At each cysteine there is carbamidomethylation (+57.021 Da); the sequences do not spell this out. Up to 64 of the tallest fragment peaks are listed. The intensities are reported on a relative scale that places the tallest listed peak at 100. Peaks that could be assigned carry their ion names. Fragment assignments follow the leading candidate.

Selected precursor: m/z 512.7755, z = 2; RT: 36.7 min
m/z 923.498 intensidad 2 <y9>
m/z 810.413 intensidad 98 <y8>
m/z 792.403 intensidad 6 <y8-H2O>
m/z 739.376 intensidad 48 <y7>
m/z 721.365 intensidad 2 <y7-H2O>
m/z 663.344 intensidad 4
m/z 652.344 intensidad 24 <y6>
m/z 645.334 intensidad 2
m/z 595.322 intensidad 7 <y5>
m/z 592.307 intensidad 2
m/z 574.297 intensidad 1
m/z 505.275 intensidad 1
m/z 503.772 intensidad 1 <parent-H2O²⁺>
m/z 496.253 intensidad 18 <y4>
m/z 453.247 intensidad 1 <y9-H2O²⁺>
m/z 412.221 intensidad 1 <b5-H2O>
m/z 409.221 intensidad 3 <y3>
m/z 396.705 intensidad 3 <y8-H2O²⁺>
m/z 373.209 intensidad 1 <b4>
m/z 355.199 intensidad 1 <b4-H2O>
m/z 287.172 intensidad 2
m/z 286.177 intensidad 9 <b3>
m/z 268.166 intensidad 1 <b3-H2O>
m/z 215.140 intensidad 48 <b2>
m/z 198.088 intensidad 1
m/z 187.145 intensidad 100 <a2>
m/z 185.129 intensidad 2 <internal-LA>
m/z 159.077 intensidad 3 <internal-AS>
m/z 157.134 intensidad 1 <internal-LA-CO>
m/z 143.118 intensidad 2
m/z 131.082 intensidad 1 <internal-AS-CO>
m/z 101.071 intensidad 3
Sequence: TLASGVSSRF
Certainty: 99%
Other candidates: none
Molecular formula: C44H73N13O15; Calculated monoisotopic mass: 1023.5349 Da; Precursor mass error: +1.5 ppm; Share of listed intensity explained: 95%; Cleavages seen: 7 of 9; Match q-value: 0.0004; Residues whose order the peaks leave open: S8-F10

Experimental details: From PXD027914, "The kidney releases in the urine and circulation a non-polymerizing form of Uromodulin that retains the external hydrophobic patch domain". Organism of origin: Homo sapiens. Recorded for this sample: method: Orbitrap Fusion Lumos, chymotrypsin digest, EThcD. Protease for the digest: chymotrypsin. Note that fragmentation was by HCD.